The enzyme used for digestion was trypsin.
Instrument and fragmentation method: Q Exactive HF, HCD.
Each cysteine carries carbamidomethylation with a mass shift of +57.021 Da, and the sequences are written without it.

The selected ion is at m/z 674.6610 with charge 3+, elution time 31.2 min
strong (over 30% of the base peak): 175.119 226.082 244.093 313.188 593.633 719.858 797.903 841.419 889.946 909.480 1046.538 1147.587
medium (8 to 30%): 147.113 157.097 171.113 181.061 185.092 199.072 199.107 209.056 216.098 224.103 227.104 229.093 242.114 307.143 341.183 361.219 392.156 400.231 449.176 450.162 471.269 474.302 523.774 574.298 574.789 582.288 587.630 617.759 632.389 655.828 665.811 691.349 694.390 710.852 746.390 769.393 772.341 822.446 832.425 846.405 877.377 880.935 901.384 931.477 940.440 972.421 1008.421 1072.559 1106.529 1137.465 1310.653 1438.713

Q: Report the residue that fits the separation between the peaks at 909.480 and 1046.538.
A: Subtraction gives 137.058, which matches the residue mass of histidine (H) (137.059).

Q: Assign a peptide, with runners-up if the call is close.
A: ENPSGVGAYTHSQGYLSVR
P(correct): 99%
Next best: none

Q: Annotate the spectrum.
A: GV internal at 157.097; y1 at 175.119; PS internal at 185.092; a2 at 216.098; PSG-H2O internal at 224.103; b2-H2O at 226.082; PSG internal at 242.114; b2 at 244.093; PSGV internal at 341.183; y3 at 361.219; y4 at 474.302; y9^2 at 523.774; y10^2 at 574.298; y17^3 at 593.633; y11^2 at 655.828; y12^2 at 691.349; y6 at 694.390; y13-H2O^2 at 710.852; y13^2 at 719.858; y14^2 at 769.393; y15^2 at 797.903; y7 at 822.446; y16^2 at 841.419; y17-H2O^2 at 880.935; y17^2 at 889.946; y8 at 909.480; y9 at 1046.538; y10 at 1147.587; y11 at 1310.653; y13 at 1438.713